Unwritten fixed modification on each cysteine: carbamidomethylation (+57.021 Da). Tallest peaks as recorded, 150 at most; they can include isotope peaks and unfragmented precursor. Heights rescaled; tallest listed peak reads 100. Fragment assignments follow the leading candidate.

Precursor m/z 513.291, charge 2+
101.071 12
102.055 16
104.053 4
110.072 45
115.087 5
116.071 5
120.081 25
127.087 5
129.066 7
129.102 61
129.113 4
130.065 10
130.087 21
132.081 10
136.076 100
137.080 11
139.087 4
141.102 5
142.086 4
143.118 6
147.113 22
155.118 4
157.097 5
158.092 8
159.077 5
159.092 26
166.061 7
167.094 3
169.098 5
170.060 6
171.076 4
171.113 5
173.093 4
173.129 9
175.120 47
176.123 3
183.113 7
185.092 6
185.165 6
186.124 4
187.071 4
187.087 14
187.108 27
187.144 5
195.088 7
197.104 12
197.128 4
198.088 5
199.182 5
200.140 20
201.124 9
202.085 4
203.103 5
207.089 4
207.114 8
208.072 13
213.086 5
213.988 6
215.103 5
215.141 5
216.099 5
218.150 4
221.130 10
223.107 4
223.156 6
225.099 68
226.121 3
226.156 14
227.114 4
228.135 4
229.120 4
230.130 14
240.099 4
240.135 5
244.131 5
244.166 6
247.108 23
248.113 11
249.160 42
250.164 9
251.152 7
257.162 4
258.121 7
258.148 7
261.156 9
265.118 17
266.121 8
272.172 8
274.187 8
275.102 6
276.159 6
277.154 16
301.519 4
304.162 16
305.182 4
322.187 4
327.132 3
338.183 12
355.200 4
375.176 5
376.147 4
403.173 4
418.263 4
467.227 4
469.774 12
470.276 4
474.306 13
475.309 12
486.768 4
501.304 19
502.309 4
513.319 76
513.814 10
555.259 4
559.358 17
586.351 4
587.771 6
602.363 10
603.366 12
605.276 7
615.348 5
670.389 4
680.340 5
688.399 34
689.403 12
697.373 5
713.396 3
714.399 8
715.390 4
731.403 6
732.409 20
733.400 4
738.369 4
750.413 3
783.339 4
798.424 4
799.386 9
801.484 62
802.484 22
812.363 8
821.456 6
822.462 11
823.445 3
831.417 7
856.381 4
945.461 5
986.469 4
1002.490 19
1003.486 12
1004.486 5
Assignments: y1 +R at 175.120; y5 at 559.358; y6 +E at 688.399; y7 +L at 801.484; y8++ +H at 469.774; b2 +SH at 225.099; b3 +L at 338.183; b4 +E at 467.227; y1-NH3 at 158.092; y6-H2O at 670.389; b2-H2O at 207.089; a2 at 197.104; immonium E at 102.055; immonium H at 110.072; immonium R at 129.113; y1 13C at 176.123; y8++ 13C at 470.276; y6 13C at 689.403; y7 13C at 802.484
ID: SHLETLGIR [98%]
Mods: none | Formula: C44H76N14O14 | Explained intensity: 24% | Bonds covered: 5 of 8 | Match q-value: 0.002 | Protein match: Glucose-methanol-choline oxidoreductase N-terminal domain-containing protein (DPMN_140382, A0A9D4GAC5) | Position in protein: 308-316
Likely also present: LYAWGNSENPKEK, charge 3, m/z 512.59; its peaks: y1 at 147.113; b2 at 277.154; y4 at 501.304; y5 at 615.348; y8 at 945.461; y9 at 1002.490

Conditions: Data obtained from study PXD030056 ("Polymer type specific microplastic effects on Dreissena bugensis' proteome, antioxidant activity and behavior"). Origin (species): Dreissena rostriformis bugensis. The sample: material: digestive gland. Peptides were produced with trypsin as the protease. The mass spectrometer was Q Exactive HF-X.